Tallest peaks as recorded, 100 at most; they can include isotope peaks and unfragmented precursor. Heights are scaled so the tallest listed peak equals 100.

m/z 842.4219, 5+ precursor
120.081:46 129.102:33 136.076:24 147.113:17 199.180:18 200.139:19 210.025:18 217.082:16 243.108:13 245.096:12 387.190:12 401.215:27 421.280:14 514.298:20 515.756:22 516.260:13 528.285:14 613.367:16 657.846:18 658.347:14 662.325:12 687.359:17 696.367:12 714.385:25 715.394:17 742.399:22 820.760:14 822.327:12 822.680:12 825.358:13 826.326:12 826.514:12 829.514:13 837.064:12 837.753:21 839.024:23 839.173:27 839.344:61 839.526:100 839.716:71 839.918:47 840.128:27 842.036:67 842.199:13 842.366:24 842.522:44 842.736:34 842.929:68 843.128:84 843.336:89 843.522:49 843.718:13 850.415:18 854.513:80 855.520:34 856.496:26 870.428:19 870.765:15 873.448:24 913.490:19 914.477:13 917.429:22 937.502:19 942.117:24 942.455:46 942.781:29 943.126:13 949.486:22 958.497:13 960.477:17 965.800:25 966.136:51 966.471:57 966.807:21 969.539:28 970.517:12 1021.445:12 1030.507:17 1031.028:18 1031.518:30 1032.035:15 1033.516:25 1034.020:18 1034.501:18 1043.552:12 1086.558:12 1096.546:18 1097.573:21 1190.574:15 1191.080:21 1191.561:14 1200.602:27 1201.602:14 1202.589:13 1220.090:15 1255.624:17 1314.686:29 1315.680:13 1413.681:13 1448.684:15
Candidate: LGIPM[Oxidation]SVLMGANIASEVADEKFC[Carbamidomethyl]ETTIGC[Carbamidomethyl]KDPAQGQLLK
Match probability: 98%
Theoretical neutral mass: 4207.0673 Da
Error: +1.4 ppm
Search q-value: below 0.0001
Protein's organism: Homo sapiens
Observed mass: 4207.073 Da
What each peak is: {"120.081": "Imm-F", "129.102": "y_1-H2O", "147.113": "y_1", "243.108": "internal GAN", "387.190": "internal ASEV", "528.285": "b_5", "657.846": "y_12 2+", "658.347": "y_12 2+ iso1", "696.367": "b_7-H2O", "714.385": "b_7", "715.394": "b_7 iso1", "837.064": "y_22 3+", "839.024": "precursor-NH3 5+", "854.513": "y_8", "855.520": "y_8 iso1", "942.117": "y_25 3+", "942.455": "y_25 3+ iso1", "942.781": "y_25 3+ iso2", "958.497": "b_9", "965.800": "y_26 3+", "966.136": "y_26 3+ iso1", "966.471": "y_26 3+ iso2", "966.807": "y_26 3+ iso3", "969.539": "y_9", "1033.516": "y_18 2+", "1034.020": "y_18 2+ iso1", "1086.558": "b_11", "1097.573": "y_19 2+", "1200.602": "b_12", "1201.602": "b_12 iso1", "1314.686": "y_12", "1315.680": "y_12 iso1"}

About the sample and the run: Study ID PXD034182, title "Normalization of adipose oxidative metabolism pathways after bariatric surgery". Taxon: Homo sapiens. Sample details: material: subcutaneous abdominal adipose tissue; clinical group: morbid obesity; time: baseline (at surgery). Digest: trypsin. For these measurements the instrument was Q Exactive HF and fragmentation was done by HCD.